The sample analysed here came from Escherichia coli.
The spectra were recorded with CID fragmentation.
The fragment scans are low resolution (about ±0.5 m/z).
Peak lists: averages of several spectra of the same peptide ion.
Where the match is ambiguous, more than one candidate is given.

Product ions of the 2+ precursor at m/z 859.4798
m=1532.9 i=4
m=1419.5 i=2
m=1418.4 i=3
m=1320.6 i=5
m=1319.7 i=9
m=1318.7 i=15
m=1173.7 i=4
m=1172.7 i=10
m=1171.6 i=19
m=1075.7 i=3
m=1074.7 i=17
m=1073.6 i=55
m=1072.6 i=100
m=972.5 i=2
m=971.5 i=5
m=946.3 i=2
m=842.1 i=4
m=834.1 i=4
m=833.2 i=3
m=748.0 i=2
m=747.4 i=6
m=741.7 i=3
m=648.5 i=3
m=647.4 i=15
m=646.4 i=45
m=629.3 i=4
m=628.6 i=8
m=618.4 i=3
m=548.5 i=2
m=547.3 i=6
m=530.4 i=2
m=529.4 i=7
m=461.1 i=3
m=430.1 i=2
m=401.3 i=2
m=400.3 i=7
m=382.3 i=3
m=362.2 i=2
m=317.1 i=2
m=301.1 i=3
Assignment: GKDVFVPIDYIIGGPK
Match probability: 0.90
PTMs: none | Molecular formula: C82H128N18O22 | Intensity explained: 80% | Bond coverage: 5 of 15 | Protein: Acyl-coenzyme A dehydrogenase (fadE, Q47146) | Protein positions: 342-357
Fragment matches: 1072.6 (y10), 1073.6 (y10 13C), 646.4 (b6), 1171.6 (y11), 1318.7 (y12), 647.4 (b6 13C), 1172.7 (y11 13C), 1319.7 (y12 13C), 529.4 (b5-H2O), 400.3 (b4), 747.4 (y7), 547.3 (b5), 971.5 (b9), 1532.9 (y14), 629.3 (b6-NH3), 382.3 (b4-H2O), 618.4 (a6), 401.3 (b4 13C), 530.4 (b5-H2O 13C), 972.5 (b9 13C)